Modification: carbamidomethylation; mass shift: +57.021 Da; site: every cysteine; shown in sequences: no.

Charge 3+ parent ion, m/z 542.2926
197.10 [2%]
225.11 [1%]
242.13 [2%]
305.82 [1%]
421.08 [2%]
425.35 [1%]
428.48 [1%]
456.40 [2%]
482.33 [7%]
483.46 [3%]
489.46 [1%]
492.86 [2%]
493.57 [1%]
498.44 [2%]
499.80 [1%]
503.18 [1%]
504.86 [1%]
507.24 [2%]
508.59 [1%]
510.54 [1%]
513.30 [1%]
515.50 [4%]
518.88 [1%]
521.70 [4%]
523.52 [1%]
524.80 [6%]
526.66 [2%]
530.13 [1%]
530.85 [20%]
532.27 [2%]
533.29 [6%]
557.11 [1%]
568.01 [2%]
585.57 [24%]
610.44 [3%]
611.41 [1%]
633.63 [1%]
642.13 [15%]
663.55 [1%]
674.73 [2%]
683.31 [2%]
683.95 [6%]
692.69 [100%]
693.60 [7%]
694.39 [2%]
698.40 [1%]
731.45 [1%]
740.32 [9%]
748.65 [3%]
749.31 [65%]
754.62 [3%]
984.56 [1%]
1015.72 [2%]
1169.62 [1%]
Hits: {"KITIGQGSTEKGYSR": "99%"}
Modifications: none | Formula: C69H117N21O24 | Theoretical neutral mass: 1623.8580 Da | Cleavages seen: 6 of 14 | Taxon: Mus musculus | Precursor neutral mass: 1623.856 Da | Order not fixed by the main ion series: G5-E10, G12-R15
Fragment annotation: [(482.33, "y(4)"), (610.44, "y(5)"), (585.57, "y(11)++"), (642.13, "y(12)++"), (692.69, "y(13)++"), (749.31, "y(14)++"), (740.32, "y(14)-H2O++ or y(14)-NH3++"), (483.46, "y(4) isotope"), (611.41, "y(5) isotope")]

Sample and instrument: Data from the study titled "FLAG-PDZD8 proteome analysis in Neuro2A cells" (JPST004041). The sample is from Mus musculus. Sample conditions: strain: Neuro2A; material: cells; extract: anti-FLAG immunoprecipitate, SDS-PAGE. Peptides were generated by digestion with trypsin. The data come from LTQ Orbitrap. Expect fragment mass errors of up to 0.5 m/z.